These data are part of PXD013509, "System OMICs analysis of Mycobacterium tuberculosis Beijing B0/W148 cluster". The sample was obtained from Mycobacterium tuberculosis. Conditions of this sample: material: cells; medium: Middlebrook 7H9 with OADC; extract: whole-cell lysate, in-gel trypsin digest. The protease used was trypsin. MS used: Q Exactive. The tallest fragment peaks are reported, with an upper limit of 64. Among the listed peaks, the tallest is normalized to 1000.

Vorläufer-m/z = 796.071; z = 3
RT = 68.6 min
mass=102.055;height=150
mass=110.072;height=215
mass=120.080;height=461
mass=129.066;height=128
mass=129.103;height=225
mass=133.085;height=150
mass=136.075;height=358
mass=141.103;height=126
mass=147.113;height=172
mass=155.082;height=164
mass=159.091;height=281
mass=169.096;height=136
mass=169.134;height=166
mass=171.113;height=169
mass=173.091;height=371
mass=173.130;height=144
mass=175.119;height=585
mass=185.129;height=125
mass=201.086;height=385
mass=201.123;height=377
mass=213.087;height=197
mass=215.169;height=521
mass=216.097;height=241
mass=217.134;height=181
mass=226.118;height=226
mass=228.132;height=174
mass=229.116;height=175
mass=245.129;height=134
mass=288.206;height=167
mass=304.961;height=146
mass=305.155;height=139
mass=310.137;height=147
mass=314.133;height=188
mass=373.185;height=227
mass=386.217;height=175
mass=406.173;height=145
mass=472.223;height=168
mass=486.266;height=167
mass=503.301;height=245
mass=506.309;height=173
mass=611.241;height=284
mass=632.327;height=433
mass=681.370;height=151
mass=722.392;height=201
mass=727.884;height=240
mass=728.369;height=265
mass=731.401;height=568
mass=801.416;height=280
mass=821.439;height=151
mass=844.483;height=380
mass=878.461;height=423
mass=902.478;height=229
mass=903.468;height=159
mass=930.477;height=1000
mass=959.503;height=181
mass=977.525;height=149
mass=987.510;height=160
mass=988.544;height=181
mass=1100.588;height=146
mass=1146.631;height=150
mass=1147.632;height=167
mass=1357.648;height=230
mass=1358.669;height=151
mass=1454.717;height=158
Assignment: AESPSELPHFNLSVGVTDAFLR [90%]
Mods: none
Formula: C107H164N28O34
Calculated mass: 2385.1965 Da
Protein: Vitamin B12-dependent ribonucleoside-diphosphate reductase (nrdZ, P9WH77)
Protein positions: 303-324
Taxon: Mycobacterium tuberculosis
Peaks accounted for: 175.119 (y_1+), 288.206 (y_2+), 506.309 (y_4+), 722.392 (y_6+), 821.439 (y_7+), 878.461 (y_8+), 977.525 (y_9+), 201.086 (b_2+), 173.091 (a_2+), 314.133 (internal ESP), 102.055 (immonium E), 110.072 (immonium H), 120.080 (immonium F)